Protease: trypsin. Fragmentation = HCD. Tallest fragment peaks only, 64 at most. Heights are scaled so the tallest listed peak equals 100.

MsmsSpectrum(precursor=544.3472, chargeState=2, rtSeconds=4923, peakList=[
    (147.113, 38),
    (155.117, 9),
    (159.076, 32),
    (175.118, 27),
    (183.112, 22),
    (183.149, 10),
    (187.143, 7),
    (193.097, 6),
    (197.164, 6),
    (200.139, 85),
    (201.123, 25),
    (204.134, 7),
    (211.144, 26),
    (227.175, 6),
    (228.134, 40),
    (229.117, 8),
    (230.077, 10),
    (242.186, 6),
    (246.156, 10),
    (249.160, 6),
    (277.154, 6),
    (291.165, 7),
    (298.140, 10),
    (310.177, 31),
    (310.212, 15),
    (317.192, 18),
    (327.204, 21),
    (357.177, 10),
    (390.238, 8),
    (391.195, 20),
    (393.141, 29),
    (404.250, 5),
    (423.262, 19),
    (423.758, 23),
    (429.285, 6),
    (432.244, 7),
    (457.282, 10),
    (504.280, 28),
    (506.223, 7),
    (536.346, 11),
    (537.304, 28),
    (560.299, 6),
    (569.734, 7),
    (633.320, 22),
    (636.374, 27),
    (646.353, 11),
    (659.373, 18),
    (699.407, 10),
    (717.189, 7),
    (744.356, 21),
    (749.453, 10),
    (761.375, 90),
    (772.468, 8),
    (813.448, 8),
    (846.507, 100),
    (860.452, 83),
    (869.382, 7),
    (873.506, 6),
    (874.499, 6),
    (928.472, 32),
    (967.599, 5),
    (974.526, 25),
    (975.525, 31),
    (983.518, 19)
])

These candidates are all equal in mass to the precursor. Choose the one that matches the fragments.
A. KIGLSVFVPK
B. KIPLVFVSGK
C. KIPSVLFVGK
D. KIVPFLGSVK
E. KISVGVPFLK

Option B. Matching b and y ions: 4 for A, 10 for B, 6 for C, 5 for D and 4 for E.

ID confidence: 0.99
Peak identities:
147.113	y1
204.134	y2
242.186	b2
291.165	y3
310.177	y6-NH3++
310.212	int(PLV)
390.238	y4
423.758	y8++
457.282	int(PLVF)
537.304	y5
636.374	y6
749.453	y7
846.507	y8
Further peaks fit a co-eluting peptide: NLVQEISER [z=2] - y1 175.118, b2 228.134, b3 327.204, y3 391.195, y4 504.280, y5 633.320, y6 761.375, y7 860.452